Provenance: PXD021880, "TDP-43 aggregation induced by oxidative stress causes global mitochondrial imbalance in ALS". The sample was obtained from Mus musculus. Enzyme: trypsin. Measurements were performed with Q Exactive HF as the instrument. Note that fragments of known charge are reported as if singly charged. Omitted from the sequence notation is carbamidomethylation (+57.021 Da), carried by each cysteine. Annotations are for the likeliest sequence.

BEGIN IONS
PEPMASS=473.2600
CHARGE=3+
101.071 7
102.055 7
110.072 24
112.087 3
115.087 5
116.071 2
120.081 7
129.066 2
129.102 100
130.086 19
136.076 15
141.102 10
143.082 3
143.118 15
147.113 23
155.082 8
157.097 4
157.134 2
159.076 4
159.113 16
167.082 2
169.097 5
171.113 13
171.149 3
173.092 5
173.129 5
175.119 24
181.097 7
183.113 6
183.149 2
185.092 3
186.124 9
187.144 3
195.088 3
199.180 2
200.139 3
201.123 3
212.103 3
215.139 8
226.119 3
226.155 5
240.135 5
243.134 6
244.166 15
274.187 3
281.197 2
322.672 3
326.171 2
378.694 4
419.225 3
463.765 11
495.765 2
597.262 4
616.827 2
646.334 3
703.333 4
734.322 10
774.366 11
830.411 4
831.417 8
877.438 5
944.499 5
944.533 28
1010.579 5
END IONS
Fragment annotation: 129.10 y1-H2O; 147.11 y1; 130.09 y1-NH3; 141.10 b3-H2O++; 186.12 b2; 102.06 Imm-E; 169.10 b2-NH3; 877.44 y8; 419.23 y4; 322.67 y6-NH3++; 201.12 y2-NH3; 200.14 y2-H2O; 281.20 b3-H2O; 495.77 y9++; 616.83 y11++
Putative peptide: GKLEITDNKNSAK (90%)
Modified residues: none; Calculated monoisotopic mass: 1416.7573 Da; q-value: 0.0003; Precursor neutral mass: 1416.758 Da; Residues whose order the peaks leave open: G1-K2, L3-E4, T6-K9, N10-A12